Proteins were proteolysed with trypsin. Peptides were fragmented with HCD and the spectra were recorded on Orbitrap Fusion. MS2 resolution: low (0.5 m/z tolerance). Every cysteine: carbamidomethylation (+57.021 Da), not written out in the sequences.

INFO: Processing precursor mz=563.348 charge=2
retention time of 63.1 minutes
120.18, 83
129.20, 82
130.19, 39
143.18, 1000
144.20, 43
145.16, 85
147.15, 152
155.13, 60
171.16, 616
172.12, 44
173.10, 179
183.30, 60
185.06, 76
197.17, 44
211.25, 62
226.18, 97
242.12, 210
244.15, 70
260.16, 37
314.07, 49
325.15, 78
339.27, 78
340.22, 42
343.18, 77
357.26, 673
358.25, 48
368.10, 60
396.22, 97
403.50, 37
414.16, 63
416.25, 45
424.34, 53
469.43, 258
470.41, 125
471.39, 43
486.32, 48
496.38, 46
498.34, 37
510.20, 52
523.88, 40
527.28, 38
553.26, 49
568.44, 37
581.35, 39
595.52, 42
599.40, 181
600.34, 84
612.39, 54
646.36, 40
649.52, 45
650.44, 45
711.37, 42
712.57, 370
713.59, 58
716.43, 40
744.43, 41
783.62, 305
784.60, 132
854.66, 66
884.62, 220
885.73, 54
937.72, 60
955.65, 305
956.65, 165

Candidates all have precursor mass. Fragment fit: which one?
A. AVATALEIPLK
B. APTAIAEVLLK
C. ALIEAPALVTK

Pick A, AVATALEIPLK. How many b and y ions does each candidate match? 14 for A, 2 for B and 5 for C.

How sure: 99%
Identified fragments:
129.20,y1-H2O
143.18,a2
147.15,y1
171.16,b2
242.12,b3
260.16,y2
325.15,b4-H2O
339.27,y3-H2O
343.18,b4
357.26,y3
358.25,y3 isotope
396.22,b5-H2O
469.43,y9-H2O²⁺
470.41,y4
471.39,y4 isotope
527.28,b6
581.35,y5-H2O
599.40,y5
600.34,y5 isotope
712.57,y6
713.59,y6 isotope
783.62,y7
784.60,y7 isotope
884.62,y8
885.73,y8 isotope
937.72,y9-H2O
955.65,y9
956.65,y9 isotope